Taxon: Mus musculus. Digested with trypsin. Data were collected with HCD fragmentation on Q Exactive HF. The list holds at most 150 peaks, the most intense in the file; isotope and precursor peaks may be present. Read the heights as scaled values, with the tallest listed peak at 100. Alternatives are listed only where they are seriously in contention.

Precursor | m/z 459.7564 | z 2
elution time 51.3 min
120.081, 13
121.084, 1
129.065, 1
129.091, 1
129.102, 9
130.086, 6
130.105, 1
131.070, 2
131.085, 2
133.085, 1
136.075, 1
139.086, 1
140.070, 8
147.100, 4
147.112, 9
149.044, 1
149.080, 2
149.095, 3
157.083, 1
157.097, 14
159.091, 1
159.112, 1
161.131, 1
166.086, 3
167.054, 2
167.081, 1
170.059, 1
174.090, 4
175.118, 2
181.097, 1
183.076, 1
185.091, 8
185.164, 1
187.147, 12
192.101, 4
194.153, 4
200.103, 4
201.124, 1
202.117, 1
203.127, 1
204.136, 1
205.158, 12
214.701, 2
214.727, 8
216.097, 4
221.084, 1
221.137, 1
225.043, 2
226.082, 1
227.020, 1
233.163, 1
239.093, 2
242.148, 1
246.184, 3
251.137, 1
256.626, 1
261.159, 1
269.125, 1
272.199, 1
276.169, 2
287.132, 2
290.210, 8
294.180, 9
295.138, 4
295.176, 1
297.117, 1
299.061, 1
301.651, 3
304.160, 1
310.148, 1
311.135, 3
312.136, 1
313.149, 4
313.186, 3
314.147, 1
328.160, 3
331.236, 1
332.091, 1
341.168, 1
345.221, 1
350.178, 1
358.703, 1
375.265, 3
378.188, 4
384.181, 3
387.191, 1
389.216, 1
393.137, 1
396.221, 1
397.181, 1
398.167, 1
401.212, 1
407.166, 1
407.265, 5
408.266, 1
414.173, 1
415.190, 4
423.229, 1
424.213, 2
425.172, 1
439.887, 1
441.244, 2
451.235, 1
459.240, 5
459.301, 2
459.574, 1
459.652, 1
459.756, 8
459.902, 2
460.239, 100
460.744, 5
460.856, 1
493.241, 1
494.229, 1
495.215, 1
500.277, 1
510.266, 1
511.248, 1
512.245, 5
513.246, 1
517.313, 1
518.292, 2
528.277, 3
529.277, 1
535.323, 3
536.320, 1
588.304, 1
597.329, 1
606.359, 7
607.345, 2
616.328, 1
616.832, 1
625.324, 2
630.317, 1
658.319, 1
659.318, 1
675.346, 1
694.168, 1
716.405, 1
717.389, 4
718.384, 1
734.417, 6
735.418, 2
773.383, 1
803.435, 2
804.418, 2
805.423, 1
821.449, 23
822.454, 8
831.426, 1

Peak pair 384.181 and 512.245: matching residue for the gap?
Observed difference: 128.064. Matching residue: glutamine (Q). Residue mass: 128.059.

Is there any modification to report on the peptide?
No.

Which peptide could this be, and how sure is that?
PSQAQLFK
P(correct): 99%

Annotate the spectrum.
120.081 immonium F, 121.084 immonium F isotope, 129.102 y1-H2O, 130.086 y1-NH3, 130.105 y1-H2O isotope, 147.112 y1, 157.097 a2, 167.081 b2-H2O, 185.091 b2, 200.103 int(QA), 216.097 int(SQ), 233.163 int(LF-CO), 242.148 int(QL), 261.159 int(LF), 269.125 int(SQA-H2O), 276.169 y2-H2O, 287.132 int(SQA), 294.180 y2, 295.138 b3-H2O, 313.149 b3, 313.186 int(AQL), 328.160 int(QAQ), 384.181 b4, 389.216 int(QLF), 407.265 y3, 408.266 y3 isotope, 415.190 int(SQAQ), 441.244 int(QAQL), 451.235 precursor-NH3^2+, 459.756 precursor^2+, 494.229 b5-H2O, 495.215 b5-NH3, 512.245 b5, 513.246 b5 isotope, 517.313 y4-H2O, 518.292 y4-NH3, 535.323 y4, 597.329 a6, 606.359 y5, 625.324 b6, 717.389 y6-NH3, 734.417 y6, 735.418 y6 isotope, 803.435 y7-H2O, 804.418 y7-NH3, 805.423 y7-NH3 isotope, 821.449 y7, 822.454 y7 isotope

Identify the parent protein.
Mucin-2 (Fcgbpl1, E9PVG8), residues 246 to 253.

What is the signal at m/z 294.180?
At m/z 294.180: y2, corresponding to the last 2 residues (FK), charge 1+.